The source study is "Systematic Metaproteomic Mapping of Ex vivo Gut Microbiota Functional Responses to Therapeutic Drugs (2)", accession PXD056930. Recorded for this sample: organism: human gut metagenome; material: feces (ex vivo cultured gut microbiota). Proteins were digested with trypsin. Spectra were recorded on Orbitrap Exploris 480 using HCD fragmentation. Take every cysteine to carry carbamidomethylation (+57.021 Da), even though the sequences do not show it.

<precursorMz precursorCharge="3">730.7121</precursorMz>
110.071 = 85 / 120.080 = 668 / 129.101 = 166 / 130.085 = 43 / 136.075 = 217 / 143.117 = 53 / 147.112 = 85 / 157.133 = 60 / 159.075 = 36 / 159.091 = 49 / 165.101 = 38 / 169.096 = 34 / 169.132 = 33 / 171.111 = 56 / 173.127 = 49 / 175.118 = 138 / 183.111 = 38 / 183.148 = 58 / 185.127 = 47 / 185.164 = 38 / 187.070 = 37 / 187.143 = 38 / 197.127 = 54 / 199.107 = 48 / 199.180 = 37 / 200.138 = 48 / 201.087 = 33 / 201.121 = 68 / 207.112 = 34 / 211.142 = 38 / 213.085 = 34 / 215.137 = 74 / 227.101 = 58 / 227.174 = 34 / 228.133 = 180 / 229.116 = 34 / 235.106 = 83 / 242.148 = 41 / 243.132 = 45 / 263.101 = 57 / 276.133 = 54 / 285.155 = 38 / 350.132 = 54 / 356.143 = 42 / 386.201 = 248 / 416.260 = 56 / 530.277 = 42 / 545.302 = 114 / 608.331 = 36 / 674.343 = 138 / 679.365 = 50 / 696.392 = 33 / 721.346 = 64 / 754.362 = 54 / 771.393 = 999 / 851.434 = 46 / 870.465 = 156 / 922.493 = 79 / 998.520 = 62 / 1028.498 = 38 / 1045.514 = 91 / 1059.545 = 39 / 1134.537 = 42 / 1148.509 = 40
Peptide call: LNIGNLASFDFQVPEEIQR
Est. probability: 0.99
Mods: none | Chemical formula: C98H152N26O31 | Precursor mass error: +1.3 ppm | Explained intensity: 72% | Precursor neutral mass: 2189.114 Da
Peak identities: imm F (120.080), internal IG-CO (143.117), internal LA-CO (157.133), internal AS (159.075), internal VP-CO (169.132), internal IG (171.111), y1 (175.118), internal LA (185.127), internal VP (197.127), internal PE-CO (199.107), a2 (200.138), internal SF-CO (207.112), internal EI-CO (215.137), internal PE (227.101), b2 (228.133), internal SF (235.106), internal IQ (242.148), internal EI (243.132), internal FD (263.101), internal FQ (276.133), internal NIG (285.155), internal SFD (350.132), internal PEE (356.143), y6^2+ (386.201), y3 (416.260), y4 (545.302), b6-NH3 (608.331), y5 (674.343), b7-NH3 (679.365), b7 (696.392), y6-NH3 (754.362), y6 (771.393), y7 (870.465), y8 (998.520), b10-NH3 (1028.498), b10 (1045.514)